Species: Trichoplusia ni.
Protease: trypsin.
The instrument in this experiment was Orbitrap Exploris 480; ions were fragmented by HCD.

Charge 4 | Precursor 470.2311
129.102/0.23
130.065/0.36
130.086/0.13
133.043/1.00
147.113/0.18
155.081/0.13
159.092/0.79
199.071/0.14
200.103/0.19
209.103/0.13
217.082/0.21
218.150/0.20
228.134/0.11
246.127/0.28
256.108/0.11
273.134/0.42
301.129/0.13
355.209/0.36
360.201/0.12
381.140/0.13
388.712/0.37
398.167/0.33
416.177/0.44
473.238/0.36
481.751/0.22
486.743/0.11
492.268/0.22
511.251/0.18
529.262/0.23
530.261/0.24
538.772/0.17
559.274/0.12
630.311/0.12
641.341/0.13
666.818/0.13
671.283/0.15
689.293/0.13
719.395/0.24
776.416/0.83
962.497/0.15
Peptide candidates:
* QASEIC(+57.02)INWGGGLHHAK [very high, 99%]
Modified residues: carbamidomethylation on C6
Chemical formula: C81H124N26O24S
Calculated monoisotopic mass: 1876.9003 Da
Bonds covered: 12 of 16
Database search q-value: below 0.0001
Precursor neutral mass: 1876.895 Da
Order taken from the database: Q1-A2, S3-E4, G11-L13
Fragment matches:
129.102,y1-H2O
130.086,y1-NH3
133.043,C(cam) immonium
147.113,y1
159.092,W immonium
199.071,internal-SE-H2O
200.103,b2
209.103,internal-HA
217.082,internal-SE
218.150,y2
228.134,internal-IN
273.134,internal-NW-CO
301.129,internal-NW
355.209,y3
360.201,y7 2+
388.712,y8 2+
398.167,b4-H2O
416.177,b4
473.238,y9-NH3 2+
481.751,y9 2+
492.268,y4
511.251,b5-H2O
529.262,b5
530.261,y10-NH3 2+
538.772,y10 2+
666.818,y12-NH3 2+
671.283,b6-H2O
689.293,b6
719.395,y7
776.416,y8
962.497,y9